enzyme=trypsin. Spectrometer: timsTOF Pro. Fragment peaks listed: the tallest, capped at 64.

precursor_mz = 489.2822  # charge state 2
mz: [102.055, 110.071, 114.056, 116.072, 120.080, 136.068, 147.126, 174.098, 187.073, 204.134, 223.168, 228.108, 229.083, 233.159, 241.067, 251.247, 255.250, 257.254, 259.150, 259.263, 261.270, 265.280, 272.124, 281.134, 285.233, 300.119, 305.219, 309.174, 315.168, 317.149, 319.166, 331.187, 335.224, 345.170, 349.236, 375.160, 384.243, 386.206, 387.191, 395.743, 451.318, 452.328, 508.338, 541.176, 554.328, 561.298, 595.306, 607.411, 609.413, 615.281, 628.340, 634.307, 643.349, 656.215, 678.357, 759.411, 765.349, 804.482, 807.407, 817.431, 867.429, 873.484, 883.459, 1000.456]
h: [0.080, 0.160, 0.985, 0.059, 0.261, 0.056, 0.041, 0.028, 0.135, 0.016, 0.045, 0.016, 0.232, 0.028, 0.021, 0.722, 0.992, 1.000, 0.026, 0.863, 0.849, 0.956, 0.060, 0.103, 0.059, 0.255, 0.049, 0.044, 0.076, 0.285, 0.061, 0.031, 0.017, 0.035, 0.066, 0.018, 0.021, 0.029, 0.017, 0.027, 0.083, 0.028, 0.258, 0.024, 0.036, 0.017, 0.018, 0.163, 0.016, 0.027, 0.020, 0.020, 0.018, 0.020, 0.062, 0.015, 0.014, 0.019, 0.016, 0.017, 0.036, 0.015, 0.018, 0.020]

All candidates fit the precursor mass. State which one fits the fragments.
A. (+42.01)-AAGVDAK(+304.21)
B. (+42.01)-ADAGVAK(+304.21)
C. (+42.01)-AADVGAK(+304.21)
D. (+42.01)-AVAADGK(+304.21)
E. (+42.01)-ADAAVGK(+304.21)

Best fit: E
How many b and y ions does each candidate match? 2 for A, 4 for B, 3 for C, 3 for D and 6 for E.

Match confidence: 99%
Interpreted peaks:
b1	114.056
y2	508.338
b3	300.119
b2	229.083
y3	607.411
y1	451.318
a3	272.124